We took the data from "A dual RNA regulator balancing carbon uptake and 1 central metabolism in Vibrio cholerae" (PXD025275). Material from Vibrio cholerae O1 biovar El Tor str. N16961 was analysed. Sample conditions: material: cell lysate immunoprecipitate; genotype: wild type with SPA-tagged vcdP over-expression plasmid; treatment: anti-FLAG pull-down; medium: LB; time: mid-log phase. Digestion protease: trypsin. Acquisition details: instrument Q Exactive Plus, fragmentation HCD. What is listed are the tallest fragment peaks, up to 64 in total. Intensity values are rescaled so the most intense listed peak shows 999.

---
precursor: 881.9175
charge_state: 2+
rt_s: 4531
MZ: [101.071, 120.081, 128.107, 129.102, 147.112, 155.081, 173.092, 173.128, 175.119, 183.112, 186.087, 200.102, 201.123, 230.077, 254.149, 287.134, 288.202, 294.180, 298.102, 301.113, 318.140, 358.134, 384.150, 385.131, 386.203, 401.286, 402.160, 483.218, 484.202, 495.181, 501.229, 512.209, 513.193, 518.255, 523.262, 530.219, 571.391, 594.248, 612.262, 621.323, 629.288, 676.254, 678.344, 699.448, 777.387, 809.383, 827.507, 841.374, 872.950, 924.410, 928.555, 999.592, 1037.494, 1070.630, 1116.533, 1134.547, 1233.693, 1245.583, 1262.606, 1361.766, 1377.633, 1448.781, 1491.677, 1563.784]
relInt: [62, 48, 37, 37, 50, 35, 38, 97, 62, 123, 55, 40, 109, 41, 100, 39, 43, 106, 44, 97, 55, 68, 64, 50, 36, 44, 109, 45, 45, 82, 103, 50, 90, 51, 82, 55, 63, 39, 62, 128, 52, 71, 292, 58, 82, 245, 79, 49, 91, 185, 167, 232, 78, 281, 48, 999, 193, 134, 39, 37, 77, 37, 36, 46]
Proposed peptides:
- VTANDQPLDMGPTEFK	99%
Molecular formula: C76H119N19O27S
Calculated mass: 1761.8244 Da
Precursor mass error: -2.2 ppm
Explained intensity: 62%
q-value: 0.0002
From protein: Phosphate regulon transcriptional regulatory protein PhoB (VC_0719, Q9KU11)
Residues: 146-161
Measured neutral mass: 1761.820 Da
Fragment ions: y1 = 147.112 | y2 = 294.180 | y5 = 621.323 | y6 = 678.344 | y7 = 809.383 | y8 = 924.410 | y9 = 1037.494 | y10 = 1134.547 | y11 = 1262.606 | y12 = 1377.633 | y13 = 1491.677 | b2 = 201.123 | b4 = 386.203 | b5 = 501.229 | b6 = 629.288 | y1-H2O = 129.102 | y10-H2O = 1116.533 | y11-NH3 = 1245.583 | b2-H2O = 183.112 | b3-H2O = 254.149 | b5-H2O = 483.218 | b5-NH3 = 484.202 | b6-NH3 = 612.262 | a2 = 173.128 | int(GP) = 155.081 | int(TA) = 173.092 | int(AN) = 186.087 | int(ND) = 230.077 | int(TAN) = 287.134 | int(AND) = 301.113 | int(NDQ) = 358.134 | int(TAND) = 402.160 | immonium Q = 101.071 | immonium F = 120.081